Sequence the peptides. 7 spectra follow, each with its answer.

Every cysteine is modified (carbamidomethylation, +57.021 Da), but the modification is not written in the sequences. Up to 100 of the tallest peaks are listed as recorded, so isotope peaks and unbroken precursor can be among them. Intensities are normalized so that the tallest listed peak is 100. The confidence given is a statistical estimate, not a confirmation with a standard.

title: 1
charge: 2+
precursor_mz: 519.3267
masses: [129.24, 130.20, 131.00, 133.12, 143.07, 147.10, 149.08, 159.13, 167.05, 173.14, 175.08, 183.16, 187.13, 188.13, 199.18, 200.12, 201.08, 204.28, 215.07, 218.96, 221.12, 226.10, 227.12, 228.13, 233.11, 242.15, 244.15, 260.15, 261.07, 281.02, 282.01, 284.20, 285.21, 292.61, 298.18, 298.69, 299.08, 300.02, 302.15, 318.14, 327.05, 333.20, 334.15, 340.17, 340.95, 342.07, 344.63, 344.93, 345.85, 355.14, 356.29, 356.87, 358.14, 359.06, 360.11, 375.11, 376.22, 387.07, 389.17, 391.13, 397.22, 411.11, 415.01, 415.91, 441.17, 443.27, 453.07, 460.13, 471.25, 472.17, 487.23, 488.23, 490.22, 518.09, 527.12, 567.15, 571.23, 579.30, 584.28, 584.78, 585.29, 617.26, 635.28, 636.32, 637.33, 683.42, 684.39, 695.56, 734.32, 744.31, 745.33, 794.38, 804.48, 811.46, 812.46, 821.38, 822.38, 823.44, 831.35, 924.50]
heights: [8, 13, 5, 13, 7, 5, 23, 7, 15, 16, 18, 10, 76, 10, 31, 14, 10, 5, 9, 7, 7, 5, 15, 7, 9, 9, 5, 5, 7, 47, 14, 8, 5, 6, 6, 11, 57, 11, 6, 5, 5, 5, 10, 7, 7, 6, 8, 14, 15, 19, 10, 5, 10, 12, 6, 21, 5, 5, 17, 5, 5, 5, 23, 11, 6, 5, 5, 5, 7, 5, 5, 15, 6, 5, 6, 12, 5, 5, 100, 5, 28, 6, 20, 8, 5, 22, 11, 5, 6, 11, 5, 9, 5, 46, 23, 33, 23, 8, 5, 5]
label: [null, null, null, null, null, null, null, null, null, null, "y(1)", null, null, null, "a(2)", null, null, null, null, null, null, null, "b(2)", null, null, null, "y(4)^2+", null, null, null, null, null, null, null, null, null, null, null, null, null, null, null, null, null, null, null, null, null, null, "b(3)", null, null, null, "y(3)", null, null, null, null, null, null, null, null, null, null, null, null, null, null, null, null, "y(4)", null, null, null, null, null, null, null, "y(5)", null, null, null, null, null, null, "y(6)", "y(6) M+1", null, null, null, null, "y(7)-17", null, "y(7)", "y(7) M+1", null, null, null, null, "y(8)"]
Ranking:
1. ILQVPQALR | 99%
PTMs: none
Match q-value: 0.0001
Observed mass: 1036.639 Da

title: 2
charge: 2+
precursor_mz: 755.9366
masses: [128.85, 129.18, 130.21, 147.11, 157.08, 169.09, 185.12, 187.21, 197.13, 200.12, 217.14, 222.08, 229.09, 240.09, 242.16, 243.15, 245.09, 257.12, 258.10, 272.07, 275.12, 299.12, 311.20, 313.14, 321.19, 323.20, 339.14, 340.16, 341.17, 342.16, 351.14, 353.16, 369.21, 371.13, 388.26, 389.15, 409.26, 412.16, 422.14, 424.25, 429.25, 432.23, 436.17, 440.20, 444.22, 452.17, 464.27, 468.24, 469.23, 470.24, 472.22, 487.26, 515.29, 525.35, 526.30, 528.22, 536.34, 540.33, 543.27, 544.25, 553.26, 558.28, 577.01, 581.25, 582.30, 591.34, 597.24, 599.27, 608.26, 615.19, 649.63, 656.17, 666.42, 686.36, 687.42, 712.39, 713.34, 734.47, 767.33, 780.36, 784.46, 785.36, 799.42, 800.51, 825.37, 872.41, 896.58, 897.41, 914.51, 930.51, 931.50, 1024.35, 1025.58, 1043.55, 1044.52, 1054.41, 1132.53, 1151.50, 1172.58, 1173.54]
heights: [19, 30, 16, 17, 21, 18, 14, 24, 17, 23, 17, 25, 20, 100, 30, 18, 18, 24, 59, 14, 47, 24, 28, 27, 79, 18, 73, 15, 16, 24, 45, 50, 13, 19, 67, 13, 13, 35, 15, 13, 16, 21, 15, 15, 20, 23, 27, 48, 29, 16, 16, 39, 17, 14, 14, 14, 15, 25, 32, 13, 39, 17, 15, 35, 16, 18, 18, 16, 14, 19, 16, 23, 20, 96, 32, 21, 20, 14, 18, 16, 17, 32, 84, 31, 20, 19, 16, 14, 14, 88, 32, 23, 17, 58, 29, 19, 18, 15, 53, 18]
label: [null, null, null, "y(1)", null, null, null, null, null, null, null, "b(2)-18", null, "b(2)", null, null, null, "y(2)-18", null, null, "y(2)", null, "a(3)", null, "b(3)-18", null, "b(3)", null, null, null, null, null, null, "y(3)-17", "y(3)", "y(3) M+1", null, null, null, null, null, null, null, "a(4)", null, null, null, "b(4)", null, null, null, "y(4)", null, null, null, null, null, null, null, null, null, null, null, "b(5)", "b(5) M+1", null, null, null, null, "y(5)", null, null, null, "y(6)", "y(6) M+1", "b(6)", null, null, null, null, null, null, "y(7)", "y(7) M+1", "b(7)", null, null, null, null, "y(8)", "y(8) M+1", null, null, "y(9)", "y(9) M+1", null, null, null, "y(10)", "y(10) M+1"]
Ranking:
1. (-17.03)-QKVELMLAQVLQK | 99%
PTMs: cyclisation to pyroglutamate on the N-terminus
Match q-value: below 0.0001
Observed mass: 1509.859 Da

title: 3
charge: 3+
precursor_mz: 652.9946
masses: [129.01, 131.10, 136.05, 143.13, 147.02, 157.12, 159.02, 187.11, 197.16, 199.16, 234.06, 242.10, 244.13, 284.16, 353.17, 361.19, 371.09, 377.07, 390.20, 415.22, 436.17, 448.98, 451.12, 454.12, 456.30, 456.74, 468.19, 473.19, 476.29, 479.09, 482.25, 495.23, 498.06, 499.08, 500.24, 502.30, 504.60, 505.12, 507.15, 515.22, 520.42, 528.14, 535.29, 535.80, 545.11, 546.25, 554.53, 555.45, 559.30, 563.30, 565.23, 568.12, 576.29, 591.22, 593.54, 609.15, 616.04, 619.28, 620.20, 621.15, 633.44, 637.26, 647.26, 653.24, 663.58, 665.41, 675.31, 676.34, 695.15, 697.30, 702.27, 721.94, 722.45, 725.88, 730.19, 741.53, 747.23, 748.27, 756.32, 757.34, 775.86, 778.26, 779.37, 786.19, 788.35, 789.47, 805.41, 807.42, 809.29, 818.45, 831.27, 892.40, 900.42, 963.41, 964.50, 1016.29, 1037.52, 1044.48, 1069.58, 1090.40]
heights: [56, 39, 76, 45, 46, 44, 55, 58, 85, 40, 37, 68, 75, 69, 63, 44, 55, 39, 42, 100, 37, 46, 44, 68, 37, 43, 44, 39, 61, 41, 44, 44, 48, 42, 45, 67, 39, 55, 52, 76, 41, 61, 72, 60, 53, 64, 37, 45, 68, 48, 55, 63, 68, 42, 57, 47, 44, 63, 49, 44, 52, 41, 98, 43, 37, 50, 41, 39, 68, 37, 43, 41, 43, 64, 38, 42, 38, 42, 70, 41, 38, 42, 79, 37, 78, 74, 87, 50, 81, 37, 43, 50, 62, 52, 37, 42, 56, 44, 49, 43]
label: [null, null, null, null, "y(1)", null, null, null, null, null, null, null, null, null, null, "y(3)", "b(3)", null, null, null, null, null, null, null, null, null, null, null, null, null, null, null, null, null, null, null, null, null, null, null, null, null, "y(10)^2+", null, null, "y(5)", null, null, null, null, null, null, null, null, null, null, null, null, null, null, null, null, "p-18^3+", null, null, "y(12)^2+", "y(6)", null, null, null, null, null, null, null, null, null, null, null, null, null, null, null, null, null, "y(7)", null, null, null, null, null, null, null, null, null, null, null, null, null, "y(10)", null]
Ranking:
1. QLEQEM(+15.99)LSGHIEGQTLK | 99%
PTMs: oxidation on M6
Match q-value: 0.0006
Observed mass: 1955.962 Da

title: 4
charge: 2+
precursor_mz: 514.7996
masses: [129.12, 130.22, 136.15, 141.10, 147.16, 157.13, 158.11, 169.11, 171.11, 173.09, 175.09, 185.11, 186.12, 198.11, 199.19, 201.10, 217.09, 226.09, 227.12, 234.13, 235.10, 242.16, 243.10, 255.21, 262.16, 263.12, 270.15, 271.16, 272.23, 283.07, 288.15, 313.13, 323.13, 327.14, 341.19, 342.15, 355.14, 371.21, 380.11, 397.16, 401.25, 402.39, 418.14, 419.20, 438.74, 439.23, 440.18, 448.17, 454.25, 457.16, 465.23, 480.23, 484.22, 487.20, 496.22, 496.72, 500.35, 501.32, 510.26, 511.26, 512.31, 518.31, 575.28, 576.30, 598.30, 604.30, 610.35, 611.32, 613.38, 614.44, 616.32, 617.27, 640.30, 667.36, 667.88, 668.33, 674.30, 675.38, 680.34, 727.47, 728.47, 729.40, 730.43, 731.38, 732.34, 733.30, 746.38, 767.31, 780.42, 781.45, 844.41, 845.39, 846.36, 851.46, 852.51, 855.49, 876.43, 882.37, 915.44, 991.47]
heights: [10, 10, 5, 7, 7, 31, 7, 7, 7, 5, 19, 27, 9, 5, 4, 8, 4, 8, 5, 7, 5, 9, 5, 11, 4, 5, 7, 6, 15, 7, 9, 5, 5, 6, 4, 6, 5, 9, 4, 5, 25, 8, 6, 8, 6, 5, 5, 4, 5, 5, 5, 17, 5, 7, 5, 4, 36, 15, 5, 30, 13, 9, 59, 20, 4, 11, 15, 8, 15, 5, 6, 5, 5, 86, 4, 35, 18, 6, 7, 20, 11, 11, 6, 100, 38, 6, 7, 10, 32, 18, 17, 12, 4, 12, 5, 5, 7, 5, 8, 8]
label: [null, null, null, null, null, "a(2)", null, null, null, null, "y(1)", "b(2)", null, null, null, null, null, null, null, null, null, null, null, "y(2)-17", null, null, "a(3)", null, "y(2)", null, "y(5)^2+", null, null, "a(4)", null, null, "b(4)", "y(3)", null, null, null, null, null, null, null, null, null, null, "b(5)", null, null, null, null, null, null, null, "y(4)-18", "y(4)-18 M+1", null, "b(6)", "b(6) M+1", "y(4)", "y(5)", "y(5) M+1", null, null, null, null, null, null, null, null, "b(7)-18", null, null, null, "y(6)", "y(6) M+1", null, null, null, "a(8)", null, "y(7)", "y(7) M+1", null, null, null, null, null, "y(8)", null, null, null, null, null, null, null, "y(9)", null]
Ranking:
1. LAIGVGM(+15.99)VPR | 99%
PTMs: oxidation on M7
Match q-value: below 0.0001
Observed mass: 1027.585 Da

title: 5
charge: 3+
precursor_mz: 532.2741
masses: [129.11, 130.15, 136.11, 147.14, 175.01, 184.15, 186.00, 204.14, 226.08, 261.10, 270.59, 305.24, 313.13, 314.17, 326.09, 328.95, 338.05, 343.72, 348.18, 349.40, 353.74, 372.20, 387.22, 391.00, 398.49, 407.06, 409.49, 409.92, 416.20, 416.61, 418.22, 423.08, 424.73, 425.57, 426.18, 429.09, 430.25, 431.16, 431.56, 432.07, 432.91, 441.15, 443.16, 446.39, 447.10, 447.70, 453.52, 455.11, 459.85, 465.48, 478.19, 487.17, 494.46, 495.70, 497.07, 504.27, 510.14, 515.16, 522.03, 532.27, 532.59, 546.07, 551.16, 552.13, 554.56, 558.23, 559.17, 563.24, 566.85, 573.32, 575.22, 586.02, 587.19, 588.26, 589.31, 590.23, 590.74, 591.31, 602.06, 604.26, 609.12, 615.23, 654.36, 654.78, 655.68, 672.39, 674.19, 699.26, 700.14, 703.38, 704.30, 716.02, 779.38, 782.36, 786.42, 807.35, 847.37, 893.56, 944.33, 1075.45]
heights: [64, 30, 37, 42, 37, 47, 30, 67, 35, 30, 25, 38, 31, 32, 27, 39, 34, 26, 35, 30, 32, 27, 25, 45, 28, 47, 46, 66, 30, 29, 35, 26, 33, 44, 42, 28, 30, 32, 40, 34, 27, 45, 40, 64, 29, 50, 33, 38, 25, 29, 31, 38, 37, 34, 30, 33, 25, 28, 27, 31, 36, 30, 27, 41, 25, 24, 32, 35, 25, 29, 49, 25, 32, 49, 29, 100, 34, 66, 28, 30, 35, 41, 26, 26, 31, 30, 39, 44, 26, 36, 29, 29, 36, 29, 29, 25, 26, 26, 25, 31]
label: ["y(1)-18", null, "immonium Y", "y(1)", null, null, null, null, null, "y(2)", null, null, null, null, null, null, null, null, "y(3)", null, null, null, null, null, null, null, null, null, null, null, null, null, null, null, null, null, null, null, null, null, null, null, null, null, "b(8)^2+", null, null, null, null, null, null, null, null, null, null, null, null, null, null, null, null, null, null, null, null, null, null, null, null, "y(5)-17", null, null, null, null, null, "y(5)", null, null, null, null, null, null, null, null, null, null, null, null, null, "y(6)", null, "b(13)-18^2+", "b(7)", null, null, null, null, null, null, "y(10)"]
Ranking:
1. LYDKDGSLLNQSNK | 99%
PTMs: none
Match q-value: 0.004
Observed mass: 1593.800 Da

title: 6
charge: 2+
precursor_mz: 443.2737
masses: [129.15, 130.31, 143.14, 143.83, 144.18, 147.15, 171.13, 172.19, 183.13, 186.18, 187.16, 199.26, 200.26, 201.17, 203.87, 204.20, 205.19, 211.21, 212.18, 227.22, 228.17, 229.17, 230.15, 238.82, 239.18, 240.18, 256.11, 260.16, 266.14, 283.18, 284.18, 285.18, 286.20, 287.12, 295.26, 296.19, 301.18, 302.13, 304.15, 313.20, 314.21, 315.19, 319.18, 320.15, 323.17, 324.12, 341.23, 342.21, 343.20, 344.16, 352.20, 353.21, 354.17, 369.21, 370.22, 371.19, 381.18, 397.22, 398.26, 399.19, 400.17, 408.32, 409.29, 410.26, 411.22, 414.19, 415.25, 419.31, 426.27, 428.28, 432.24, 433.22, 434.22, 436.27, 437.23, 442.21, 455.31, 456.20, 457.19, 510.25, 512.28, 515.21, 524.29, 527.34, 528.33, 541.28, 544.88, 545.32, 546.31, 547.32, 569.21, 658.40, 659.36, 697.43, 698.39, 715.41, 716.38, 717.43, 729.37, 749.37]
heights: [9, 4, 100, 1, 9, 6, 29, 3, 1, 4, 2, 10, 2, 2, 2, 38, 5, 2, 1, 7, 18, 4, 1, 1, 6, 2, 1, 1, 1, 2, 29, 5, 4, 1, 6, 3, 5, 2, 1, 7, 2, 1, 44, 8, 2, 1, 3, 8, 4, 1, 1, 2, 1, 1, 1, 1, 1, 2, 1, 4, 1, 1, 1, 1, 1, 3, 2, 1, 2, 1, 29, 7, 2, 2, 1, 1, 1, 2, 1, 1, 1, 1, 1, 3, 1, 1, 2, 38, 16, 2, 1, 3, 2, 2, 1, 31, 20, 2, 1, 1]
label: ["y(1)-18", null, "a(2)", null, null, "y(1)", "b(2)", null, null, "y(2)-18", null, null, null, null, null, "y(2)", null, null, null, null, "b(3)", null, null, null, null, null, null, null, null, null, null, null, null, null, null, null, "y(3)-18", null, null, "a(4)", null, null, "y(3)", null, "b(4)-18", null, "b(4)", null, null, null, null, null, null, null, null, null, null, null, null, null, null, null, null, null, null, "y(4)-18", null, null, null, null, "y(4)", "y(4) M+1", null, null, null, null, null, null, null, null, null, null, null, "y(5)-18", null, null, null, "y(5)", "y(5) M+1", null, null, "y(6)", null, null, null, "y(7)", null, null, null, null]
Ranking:
1. GLGILIDGK | 99%
PTMs: none
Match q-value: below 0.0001
Observed mass: 884.533 Da

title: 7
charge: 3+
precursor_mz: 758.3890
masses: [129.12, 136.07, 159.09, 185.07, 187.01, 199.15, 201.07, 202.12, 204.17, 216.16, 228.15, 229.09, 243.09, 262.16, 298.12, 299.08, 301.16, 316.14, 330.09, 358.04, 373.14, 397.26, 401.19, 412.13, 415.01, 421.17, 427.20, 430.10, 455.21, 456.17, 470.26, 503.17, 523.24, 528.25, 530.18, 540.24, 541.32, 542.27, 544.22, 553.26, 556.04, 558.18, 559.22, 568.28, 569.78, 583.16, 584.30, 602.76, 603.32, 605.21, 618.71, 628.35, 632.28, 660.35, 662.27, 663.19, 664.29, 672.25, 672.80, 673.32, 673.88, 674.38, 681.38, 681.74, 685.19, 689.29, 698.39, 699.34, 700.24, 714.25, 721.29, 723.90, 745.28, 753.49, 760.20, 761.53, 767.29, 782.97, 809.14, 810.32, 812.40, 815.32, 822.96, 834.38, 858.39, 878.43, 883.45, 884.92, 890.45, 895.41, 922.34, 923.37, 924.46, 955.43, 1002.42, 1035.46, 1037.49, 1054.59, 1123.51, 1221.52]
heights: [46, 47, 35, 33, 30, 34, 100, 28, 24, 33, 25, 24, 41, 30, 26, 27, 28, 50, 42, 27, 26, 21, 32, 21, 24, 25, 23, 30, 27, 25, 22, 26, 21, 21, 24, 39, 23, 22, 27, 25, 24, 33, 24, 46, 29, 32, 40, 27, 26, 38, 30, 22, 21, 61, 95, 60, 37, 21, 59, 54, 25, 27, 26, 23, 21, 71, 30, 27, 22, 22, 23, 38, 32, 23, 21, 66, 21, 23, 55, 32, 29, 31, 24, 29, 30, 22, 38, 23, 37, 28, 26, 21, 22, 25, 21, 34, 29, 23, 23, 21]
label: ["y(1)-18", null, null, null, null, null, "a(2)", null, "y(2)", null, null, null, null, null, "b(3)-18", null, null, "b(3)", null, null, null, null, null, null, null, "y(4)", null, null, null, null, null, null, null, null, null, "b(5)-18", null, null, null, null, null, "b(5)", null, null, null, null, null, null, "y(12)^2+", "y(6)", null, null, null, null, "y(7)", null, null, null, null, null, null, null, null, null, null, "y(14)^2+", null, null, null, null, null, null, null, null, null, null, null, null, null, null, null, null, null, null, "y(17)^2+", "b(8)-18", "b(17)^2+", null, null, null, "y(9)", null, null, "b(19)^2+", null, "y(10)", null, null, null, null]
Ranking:
1. DISLEIKPGDGLLIM(+15.99)GPSGCGK | 99%
PTMs: oxidation on M15
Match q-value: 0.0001
Observed mass: 2272.145 Da

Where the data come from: The sample was obtained from Trichodesmium erythraeum IMS101. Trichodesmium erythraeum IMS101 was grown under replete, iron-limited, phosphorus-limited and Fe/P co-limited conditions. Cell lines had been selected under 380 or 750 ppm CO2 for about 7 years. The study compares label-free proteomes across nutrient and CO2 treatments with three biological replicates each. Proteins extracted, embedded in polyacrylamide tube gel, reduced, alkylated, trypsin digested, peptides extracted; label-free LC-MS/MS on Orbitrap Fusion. Conditions of this sample: strain: IMS101. The digest was prepared with trypsin. The mass spectrometer was Orbitrap Fusion. Fragment masses are of low resolution, good to about 0.5 m/z.